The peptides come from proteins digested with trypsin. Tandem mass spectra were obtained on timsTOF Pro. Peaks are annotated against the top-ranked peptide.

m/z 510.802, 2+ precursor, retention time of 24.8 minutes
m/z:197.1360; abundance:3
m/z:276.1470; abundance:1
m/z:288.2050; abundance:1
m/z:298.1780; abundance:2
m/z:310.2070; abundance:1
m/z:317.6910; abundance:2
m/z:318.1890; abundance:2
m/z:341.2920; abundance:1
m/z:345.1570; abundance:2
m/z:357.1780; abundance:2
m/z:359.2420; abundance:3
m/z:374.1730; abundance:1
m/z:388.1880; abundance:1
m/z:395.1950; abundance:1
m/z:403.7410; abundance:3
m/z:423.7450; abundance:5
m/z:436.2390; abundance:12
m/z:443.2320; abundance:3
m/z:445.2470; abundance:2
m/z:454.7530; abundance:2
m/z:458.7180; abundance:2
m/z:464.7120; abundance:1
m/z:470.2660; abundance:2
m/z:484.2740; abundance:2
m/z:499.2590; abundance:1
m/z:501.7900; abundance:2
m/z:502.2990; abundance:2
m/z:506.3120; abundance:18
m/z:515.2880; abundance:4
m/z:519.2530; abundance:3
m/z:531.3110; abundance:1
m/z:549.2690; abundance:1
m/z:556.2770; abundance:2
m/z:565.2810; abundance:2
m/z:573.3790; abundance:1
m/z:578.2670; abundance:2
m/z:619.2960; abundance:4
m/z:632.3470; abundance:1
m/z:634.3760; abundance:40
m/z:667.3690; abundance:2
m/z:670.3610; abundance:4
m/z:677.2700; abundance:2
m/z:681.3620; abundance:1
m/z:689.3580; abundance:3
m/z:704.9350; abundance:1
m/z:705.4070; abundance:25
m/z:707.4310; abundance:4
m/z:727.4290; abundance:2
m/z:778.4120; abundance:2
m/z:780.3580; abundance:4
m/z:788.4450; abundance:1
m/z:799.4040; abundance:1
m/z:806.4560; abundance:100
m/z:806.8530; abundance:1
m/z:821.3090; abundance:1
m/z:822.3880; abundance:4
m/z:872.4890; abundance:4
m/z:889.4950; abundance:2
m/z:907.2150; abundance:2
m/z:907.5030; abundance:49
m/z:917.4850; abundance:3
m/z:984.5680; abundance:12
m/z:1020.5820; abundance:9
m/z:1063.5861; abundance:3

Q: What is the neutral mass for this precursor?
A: Taking the proton mass 1.00728 off the m/z and then multiplying by 2 gives 1019.589 Da.

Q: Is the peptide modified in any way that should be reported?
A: No, there is none to report.

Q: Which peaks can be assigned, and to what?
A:
* 288.2050 = y2
* 298.1780 = b3-18
* 317.6910 = y5^2
* 359.2420 = y3
* 445.2470 = y8-18^2
* 501.7900 = precursor-18^2
* 506.3120 = y4
* 515.2880 = b5
* 634.3760 = y5
* 705.4070 = y6
* 788.4450 = y7-18
* 806.4560 = y7
* 889.4950 = y8-18
* 907.5030 = y8

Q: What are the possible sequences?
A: ITTAQFALR
Estimated confidence: very strong

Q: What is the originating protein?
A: MARVEL domain-containing protein (L915_10788, W2GPH2), residues 82 to 90; it is shared, with other genes numbering 4.

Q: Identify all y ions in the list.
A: y2, y3, y4, y5, y6, y7 and y8.